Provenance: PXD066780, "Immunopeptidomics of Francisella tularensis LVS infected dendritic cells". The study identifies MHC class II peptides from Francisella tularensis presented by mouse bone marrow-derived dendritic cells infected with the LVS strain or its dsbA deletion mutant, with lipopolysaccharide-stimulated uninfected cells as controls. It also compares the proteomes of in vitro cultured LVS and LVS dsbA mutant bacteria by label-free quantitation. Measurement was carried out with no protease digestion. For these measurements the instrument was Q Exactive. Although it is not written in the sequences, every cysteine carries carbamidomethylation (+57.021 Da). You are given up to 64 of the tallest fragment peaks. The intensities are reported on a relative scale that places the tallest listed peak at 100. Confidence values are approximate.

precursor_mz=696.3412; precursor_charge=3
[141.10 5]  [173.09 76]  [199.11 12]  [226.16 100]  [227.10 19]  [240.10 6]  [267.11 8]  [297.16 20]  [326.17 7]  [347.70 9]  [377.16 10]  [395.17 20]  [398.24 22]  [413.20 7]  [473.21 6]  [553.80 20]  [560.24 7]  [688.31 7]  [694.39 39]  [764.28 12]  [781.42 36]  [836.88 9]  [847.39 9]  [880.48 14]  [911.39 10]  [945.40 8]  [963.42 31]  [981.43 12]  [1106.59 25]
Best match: EQHEEEKAPEVSPAQPKPG
P(correct): 0.90
Lower-ranked matches: none in contention
Bonds covered: 7 of 18
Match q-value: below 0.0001
Stretches of unproven order: E1-H3, E4-A8, P9-E10, P13-Q15, P16-K17, P18-G19
Marked peaks:
m/z 173.09: y2
m/z 199.11: int. PE-CO
m/z 226.16: int. PK
m/z 227.10: int. PE
m/z 240.10: b2-H2O
m/z 267.11: int. HE
m/z 297.16: int. PAQ
m/z 326.17: int. PEV
m/z 347.70: y7++
m/z 377.16: b3-H2O
m/z 395.17: b3
m/z 398.24: y4
m/z 413.20: int. PEVS
m/z 553.80: y11++
m/z 688.31: b12-H2O++
m/z 694.39: y7
m/z 764.28: b6-H2O
m/z 781.42: y8
m/z 836.88: b15-NH3++
m/z 880.48: y9
m/z 963.42: b8-H2O
m/z 981.43: b8
m/z 1106.59: y11